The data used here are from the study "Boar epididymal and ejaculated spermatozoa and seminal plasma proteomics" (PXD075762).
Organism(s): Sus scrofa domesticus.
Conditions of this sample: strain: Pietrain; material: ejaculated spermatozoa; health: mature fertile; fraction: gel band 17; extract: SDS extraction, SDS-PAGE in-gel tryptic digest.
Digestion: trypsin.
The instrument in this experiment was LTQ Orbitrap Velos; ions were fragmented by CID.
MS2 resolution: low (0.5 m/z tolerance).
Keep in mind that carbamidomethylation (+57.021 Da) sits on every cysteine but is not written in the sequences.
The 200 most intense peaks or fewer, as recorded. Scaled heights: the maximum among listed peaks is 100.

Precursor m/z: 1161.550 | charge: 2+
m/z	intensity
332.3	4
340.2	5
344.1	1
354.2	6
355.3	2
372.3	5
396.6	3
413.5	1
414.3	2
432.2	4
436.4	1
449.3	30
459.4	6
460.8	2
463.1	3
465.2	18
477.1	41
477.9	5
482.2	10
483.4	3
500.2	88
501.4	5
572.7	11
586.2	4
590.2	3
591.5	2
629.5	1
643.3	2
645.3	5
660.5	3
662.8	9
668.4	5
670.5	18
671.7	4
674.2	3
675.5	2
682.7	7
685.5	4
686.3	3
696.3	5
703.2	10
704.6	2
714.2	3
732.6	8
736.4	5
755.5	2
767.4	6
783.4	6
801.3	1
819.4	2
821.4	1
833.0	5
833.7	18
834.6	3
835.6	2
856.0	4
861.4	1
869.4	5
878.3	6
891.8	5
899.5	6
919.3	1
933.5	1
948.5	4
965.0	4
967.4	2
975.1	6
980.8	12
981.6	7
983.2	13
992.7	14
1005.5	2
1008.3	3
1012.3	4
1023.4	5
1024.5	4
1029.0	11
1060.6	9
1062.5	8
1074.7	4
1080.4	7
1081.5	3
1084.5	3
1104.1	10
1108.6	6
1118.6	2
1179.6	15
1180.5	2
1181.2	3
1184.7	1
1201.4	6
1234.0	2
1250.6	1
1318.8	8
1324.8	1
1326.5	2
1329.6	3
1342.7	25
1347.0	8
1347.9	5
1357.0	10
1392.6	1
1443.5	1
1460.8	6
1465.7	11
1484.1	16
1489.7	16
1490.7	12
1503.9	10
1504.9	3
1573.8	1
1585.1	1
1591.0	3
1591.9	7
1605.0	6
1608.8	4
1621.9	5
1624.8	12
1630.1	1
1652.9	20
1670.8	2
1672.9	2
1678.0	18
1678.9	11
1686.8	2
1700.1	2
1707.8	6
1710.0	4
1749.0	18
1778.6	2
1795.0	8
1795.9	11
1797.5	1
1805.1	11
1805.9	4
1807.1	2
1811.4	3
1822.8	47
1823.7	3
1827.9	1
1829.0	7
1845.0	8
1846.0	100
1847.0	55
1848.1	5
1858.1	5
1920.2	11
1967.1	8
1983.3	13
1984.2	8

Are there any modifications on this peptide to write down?
No.

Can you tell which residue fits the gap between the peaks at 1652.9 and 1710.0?
The residue matching the gap of 57.1 is glycine (G), residue mass 57.0.

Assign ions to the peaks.
b3 = 340.2; a4 = 449.3; b4-H2O = 459.4; b4 = 477.1; y5-H2O = 482.2; y5 = 500.2; y5 iso1 = 501.4; y10^2 = 572.7; b6 = 645.3; y7 = 670.5; y7 iso1 = 671.7; b7 = 732.6; b8 = 819.4; y8 = 833.7; y8 iso1 = 834.6; b9-H2O = 948.5; y9 = 980.8; y9 iso1 = 981.6; y18-H2O^2 = 983.2; y19^2 = 1060.6; b10-H2O = 1062.5; b10 = 1080.4; b10 iso1 = 1081.5; y20^2 = 1104.1; b11 = 1179.6; b11 iso1 = 1180.5; b12 = 1342.7; y12 = 1357.0; b13 = 1489.7; b13 iso1 = 1490.7; y13 = 1503.9; y13 iso1 = 1504.9; y14 = 1591.0; a14 = 1624.8; b14 = 1652.9; y15 = 1678.0; y15 iso1 = 1678.9; b15 = 1710.0; y16 = 1749.0; a16 = 1795.0; b16-H2O = 1805.1; b16 = 1822.8; b16 iso1 = 1823.7; y17-NH3 = 1829.0; y17 = 1846.0; y17 iso1 = 1847.0; b17 = 1920.2; y18 = 1983.3; y18 iso1 = 1984.2

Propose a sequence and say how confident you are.
- DSHHPASSFNVYFYGIPQGAK (very high)

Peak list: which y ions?
y5, y7, y8, y9, y10, y12, y13, y14, y15, y16, y17, y18, y19 and y20.

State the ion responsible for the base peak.
m/z 1846.0 = y17; the last 17 residues (PASSFNVYFYGIPQGAK), charge 1+.

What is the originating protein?
Carbohydrate-binding protein AQN-3 (P24020), residues 95 to 115; number of other genes with the same peptide: 7.

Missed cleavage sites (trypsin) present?
Zero.